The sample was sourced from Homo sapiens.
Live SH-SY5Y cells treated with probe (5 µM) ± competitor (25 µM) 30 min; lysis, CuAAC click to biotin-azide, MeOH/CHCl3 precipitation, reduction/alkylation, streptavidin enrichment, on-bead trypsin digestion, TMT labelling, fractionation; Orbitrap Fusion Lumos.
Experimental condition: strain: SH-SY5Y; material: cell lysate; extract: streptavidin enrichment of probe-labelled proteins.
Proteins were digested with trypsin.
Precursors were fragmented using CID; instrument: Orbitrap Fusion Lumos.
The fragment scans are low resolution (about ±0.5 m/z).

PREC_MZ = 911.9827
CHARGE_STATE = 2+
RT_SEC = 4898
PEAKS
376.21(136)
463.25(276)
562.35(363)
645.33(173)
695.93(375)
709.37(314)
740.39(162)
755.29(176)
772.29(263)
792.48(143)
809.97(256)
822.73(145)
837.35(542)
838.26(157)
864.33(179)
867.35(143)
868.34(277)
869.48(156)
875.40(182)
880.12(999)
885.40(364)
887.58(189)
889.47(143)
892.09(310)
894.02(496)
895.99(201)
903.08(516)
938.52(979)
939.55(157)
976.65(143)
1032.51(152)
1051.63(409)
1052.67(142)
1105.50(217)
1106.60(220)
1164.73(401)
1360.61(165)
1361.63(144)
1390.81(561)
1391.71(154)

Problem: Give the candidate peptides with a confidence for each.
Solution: FGGGNPELLTQM[Oxidation]VSK[TMT6plex] (99%)

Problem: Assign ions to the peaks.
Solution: 376.21 y1, 463.25 y2, 562.35 y3, 695.93 y10++, 709.37 y4, 755.29 b8-NH3, 772.29 b8, 809.97 y13++, 837.35 y5, 838.26 y5 isotope, 867.35 b9-H2O, 868.34 b9-NH3, 869.48 b9-NH3 isotope, 885.40 b9, 903.08 prec-H2O++, 938.52 y6, 939.55 y6 isotope, 1051.63 y7, 1052.67 y7 isotope, 1164.73 y8, 1360.61 b13, 1361.63 b13 isotope, 1390.81 y10, 1391.71 y10 isotope

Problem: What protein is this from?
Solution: Trifunctional enzyme subunit alpha, mitochondrial (HADHA, P40939), residues 611 to 625.